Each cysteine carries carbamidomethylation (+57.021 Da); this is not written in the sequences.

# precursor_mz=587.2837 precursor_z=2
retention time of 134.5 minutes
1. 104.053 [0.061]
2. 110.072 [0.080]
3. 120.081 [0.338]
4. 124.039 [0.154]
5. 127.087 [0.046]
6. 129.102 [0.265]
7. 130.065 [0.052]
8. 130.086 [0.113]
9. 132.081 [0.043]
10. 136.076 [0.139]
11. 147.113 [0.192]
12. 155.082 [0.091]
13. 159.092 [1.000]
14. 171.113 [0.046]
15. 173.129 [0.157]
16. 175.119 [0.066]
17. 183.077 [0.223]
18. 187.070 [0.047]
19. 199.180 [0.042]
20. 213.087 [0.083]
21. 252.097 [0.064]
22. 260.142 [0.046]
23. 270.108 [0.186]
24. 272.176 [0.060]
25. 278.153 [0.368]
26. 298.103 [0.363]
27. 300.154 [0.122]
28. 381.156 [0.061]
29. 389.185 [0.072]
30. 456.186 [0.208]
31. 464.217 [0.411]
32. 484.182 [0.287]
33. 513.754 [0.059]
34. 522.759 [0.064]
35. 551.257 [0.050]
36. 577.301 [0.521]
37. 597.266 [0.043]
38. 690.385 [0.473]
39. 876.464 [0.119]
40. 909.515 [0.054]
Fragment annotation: 147.113 y1 +K; 278.153 y2 +M; 464.217 y4 +GE; 577.301 y5 +L; 690.385 y6 +I; 876.464 y7 +W; 183.077 b2 +(+27.99)-GP; 298.103 b3 +D; 484.182 b4 +W; 597.266 b5 +I; 129.102 y1-H2O; 130.086 y1-NH3; 260.142 y2-H2O; 389.185 y3-H2O; 155.082 a2; 270.108 a3; 456.186 a4; 171.113 int. LG; 187.070 int. GE; 213.087 int. PD; 300.154 int. LGE; 104.053 imm. M; 159.092 imm. W
Suggested sequence: (+27.99)-GPDWILGEMK - 90%
PTMs: formylation on the N-terminus | Chemical formula: C53H80N12O16S | Calculated monoisotopic mass: 1172.5536 Da | Mass error: -0.6 ppm | Protein match: NADH dehydrogenase [ubiquinone] flavoprotein 1, mitochondrial (Ndufv1, Q91YT0) | Position in protein: 72-81 | Neutral mass: 1172.553 Da | Residues the ladder does not order: G1-P2, G7-E8

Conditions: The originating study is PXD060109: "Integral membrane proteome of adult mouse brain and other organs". The sample comes from Mus musculus. Recorded for this sample: genotype: wild type; material: heart; extract: integral membrane fraction (carbonate-extracted); time: adult. Cleavage enzyme: trypsin.